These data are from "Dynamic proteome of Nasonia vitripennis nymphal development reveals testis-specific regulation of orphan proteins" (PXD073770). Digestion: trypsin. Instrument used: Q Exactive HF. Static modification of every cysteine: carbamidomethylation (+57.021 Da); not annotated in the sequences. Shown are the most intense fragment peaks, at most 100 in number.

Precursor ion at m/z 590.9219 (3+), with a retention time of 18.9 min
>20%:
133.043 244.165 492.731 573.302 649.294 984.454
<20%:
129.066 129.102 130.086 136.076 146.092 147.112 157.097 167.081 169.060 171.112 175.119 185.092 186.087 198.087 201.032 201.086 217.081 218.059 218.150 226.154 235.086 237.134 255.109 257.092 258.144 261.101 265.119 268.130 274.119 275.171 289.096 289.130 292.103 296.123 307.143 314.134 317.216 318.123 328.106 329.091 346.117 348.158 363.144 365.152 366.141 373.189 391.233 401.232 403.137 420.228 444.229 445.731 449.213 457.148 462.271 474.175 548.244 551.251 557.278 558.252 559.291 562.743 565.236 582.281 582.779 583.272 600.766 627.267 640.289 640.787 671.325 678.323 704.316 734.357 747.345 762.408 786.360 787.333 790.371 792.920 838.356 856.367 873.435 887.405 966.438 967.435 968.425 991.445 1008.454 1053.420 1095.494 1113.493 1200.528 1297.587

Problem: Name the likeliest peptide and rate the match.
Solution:
#1 AGCGQPSEPTDNHLCK - confident, 99%

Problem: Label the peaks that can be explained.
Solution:
- b2, 129.066
- y1-H2O, 129.102
- y1-NH3, 130.086
- imm(C(cam)), 133.043
- y1, 147.112
- a3, 261.101
- b3, 289.096
- y2-H2O, 289.130
- internal PSE-H2O, 296.123
- y2, 307.143
- internal PSE, 314.134
- a4, 318.123
- b4-H2O, 328.106
- b4, 346.117
- internal GCGQ, 403.137
- y3, 420.228
- b5-NH3, 457.148
- b5, 474.175
- y8^2, 492.731
- y9-H2O^2, 548.244
- internal PTDNH, 565.236
- y10^2, 600.766
- y11-H2O^2, 640.289
- y11-NH3^2, 640.787
- y11^2, 649.294
- y5, 671.325
- internal PTDNHL, 678.323
- y12-H2O^2, 704.316
- y6, 786.360
- y7, 887.405
- y8-H2O, 966.438
- y8-NH3, 967.435
- y8, 984.454
- y9-H2O, 1095.494
- y9, 1113.493
- y10, 1200.528
- y11, 1297.587

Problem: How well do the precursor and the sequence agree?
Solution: Since the calculated m/z is 590.9226, the error works out to -1.3 ppm.

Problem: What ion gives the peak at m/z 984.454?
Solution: m/z: 984.454 | Ion: y8 | Description: the last 8 residues (PTDNHLCK), charge 1+